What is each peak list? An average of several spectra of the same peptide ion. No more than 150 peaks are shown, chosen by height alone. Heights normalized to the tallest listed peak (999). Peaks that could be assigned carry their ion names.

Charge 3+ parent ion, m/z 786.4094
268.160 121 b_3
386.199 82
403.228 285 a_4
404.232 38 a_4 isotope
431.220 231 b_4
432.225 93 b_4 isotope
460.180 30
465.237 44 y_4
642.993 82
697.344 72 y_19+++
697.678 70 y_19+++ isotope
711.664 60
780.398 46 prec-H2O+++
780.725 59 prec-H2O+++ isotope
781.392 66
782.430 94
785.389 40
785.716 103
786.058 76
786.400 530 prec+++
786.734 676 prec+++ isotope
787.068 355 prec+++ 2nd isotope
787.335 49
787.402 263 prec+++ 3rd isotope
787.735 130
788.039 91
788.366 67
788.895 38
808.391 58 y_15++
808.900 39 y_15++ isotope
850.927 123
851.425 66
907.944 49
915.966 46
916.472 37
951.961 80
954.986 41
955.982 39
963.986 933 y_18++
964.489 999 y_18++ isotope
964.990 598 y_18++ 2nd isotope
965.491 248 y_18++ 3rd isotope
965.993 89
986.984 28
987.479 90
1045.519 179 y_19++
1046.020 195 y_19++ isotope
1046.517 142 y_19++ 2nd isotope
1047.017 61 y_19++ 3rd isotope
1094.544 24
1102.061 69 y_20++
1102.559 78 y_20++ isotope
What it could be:
1. GPLYPTIAVHSQGEELTVNFGK 60%

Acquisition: Sample from Zea mays. Note that fragmentation was by CID.